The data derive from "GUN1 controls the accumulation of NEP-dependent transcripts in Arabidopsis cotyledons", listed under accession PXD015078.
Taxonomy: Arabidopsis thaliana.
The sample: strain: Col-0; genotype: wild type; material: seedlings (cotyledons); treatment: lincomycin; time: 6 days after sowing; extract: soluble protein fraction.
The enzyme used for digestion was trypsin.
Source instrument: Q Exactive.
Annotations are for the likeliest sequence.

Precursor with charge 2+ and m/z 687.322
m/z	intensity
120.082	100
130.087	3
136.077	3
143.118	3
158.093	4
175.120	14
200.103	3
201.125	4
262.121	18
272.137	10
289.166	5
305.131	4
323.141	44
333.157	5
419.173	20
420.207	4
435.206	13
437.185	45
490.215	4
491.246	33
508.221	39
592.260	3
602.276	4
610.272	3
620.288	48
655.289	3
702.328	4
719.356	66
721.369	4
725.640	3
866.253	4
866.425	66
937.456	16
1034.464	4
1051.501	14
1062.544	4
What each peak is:
F immonium 120.082
y1-NH3 158.093
y1 175.120
int FN 262.121
y2-NH3 272.137
y2 289.166
b2-H2O 305.131
b2 323.141
int FNA 333.157
b3-H2O 419.173
y3 420.207
b3 437.185
b4-H2O 490.215
y4 491.246
b4 508.221
y5-H2O 602.276
y5 620.288
b5 655.289
y6-NH3 702.328
y6 719.356
y7 866.425
y8 937.456
y9-NH3 1034.464
y9 1051.501
Possible peptides:
- (+27.99)-FFNAFVEAMNR [90%]
PTMs: formylation on the N-terminus
Elemental formula: C63H88N16O17S
Theoretical neutral mass: 1372.6234 Da
Share of listed intensity explained: 92%
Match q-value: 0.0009
Measured neutral mass: 1372.629 Da